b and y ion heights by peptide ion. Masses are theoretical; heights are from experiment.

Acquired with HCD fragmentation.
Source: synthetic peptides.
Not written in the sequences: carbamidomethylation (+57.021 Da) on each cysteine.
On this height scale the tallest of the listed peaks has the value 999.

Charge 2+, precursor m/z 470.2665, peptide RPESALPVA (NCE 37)
189.1234 23 y2
254.1611 14 b2
271.1401 8 b5(2+)
286.1761 104 y3
327.6821 18 b6(2+)
376.2085 11 b7(2+)
383.2037 14 b3
399.2602 2 y4
470.2358 22 b4
541.2729 336 b5
654.3569 999 b6
751.4097 3 b7
850.4781 10 b8

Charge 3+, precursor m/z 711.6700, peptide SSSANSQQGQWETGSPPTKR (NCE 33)
175.0713 360 b2
175.1190 269 y1
299.6872 293 y5(2+)
343.2032 78 y6(2+)
422.2378 101 y8(2+)
447.1834 72 b5
501.3144 270 y4
579.7988 194 y10(2+)
598.3671 999 y5
672.3387 362 y12(2+)
685.3992 198 y6
736.3680 300 y13(2+)
742.4206 549 y7
800.3973 239 y14(2+)
843.4683 834 y8
843.9133 478 y15(2+)
900.9348 521 y16(2+)
936.4534 241 y17(2+)
972.5109 468 y9
979.9694 278 y18(2+)
1158.5902 336 y10
1343.6703 191 y12

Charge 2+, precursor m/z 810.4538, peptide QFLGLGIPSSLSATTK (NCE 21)
147.1128 8 y1
248.1605 6 y2
276.1343 112 b2
349.2082 16 y3
389.2183 112 b3
420.2453 9 y4
446.2398 62 b4
446.2427 62 y9(2+)
507.2773 26 y5
559.3239 135 b5
587.8375 6 y12(2+)
616.3453 90 b6
616.3483 90 y13(2+)
620.3614 7 y6
672.8903 44 y14(2+)
707.3934 13 y7
729.4294 288 b7
746.4245 9 y15(2+)
794.4254 14 y8
826.4822 3 b8
891.4782 999 y9
1000.5462 3 b10
1004.5623 74 y10
1061.5837 352 y11
1113.6302 5 b11
1174.6677 51 y12
1200.6624 3 b12
1231.6892 141 y13
1271.6995 4 b13
1344.7733 82 y14
1372.7471 4 b14

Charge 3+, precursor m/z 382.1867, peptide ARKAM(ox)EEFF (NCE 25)
166.0863 999 y1
228.1455 56 b2
352.1814 90 b6(2+)
416.7027 386 b7(2+)
490.2369 323 b8(2+)
574.3130 41 b5
703.3556 51 b6
832.3982 70 b7

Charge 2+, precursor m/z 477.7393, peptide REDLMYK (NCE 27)
147.1128 415 y1
286.1510 10 b2
310.1761 381 y2
401.1779 280 b3
441.2166 35 y3
514.2620 317 b4
554.3007 129 y4
645.3025 999 b5
669.3276 6 y5
798.3702 18 y6
808.3658 617 b6